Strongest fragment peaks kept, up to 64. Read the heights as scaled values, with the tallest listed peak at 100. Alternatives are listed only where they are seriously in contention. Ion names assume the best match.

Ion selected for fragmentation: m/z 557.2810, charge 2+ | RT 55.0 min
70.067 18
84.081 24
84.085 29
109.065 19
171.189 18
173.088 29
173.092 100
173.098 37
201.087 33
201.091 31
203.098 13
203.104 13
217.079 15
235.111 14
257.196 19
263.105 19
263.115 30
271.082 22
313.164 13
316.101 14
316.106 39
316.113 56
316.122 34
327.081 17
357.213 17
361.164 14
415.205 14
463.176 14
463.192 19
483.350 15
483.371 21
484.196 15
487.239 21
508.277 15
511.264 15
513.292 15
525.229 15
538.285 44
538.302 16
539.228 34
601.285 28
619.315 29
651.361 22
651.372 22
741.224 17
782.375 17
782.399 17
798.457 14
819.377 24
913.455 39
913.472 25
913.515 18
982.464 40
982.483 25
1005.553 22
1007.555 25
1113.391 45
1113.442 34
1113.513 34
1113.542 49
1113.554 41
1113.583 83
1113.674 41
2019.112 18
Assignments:
538.29	y4
651.37	y5
913.47	y7
201.09	b2
316.11	b3
463.18	b4
819.38	b7
982.46	b8
173.09	a2
1113.54	p
357.21	int(LKD)
84.08	imm K-NH3
Putative peptide: AEDFLKDYI
Probability correct: 0.99
Other candidates: none in contention
Chemical formula: C52H76N10O17
Precursor error: +7.6 ppm
Explained intensity: 26%
Cleavages seen: 6 of 8
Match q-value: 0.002
Protein match: Probable ATP-dependent RNA helicase DDX5 (DDX5, P17844)
Taxon: Homo sapiens
Order taken from the database: A1-E2, K6-D7

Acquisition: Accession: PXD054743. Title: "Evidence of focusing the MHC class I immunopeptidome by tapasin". Origin (species): Homo sapiens. Experimental condition: strain: LCL 721.220; material: B-lymphoblast cell line; genotype: HLA-B*44:05 with tapasin; extract: MHC class I immunoaffinity purified peptides, acid eluted; fraction: 6. The analysis was done without digesting the sample with a protease. Note that the instrument was TripleTOF 5600.